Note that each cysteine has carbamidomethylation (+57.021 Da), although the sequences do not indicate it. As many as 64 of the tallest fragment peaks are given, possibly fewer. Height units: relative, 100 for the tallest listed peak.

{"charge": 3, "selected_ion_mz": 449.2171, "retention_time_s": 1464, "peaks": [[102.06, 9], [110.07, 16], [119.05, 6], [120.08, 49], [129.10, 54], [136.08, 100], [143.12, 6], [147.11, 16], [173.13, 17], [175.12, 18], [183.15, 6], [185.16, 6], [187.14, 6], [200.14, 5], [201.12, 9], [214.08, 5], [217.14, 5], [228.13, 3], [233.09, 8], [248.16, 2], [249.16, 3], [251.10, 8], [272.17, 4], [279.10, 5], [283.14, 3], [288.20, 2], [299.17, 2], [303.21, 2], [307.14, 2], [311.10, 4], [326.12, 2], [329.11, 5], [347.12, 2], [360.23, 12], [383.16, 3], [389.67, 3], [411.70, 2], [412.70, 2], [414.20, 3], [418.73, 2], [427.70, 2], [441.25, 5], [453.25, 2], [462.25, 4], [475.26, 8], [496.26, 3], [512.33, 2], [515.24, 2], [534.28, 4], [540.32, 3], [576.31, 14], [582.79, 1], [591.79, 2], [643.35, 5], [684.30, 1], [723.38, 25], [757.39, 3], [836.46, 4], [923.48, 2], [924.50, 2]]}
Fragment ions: immonium F = 120.08, immonium Y = 136.08, internal SI-CO = 173.13, y1 = 175.12, internal SI = 201.12, a2 = 251.10, b2 = 279.10, y2 = 303.21, internal DGSS = 347.12, y3 = 360.23, y7 2+ = 418.73, y8-H2O 2+ = 453.25, y8 2+ = 462.25, y4 = 475.26, y10 2+ = 534.28, y5 = 576.31, y11-H2O 2+ = 582.79, y11 2+ = 591.79, y6 = 723.38, y7 = 836.46, y8 = 923.48, y8 isotope = 924.50
Possible sequences:
1. YDGSSIFTDGKR	very strong, 99%
Molecular formula: C58H88N16O21
Monoisotopic mass: 1344.6310 Da
Mass error: -1.1 ppm
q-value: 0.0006
Residues the ladder does not order: G3-S4

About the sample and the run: The sample was digested using trypsin. Instrument of acquisition: Q Exactive HF.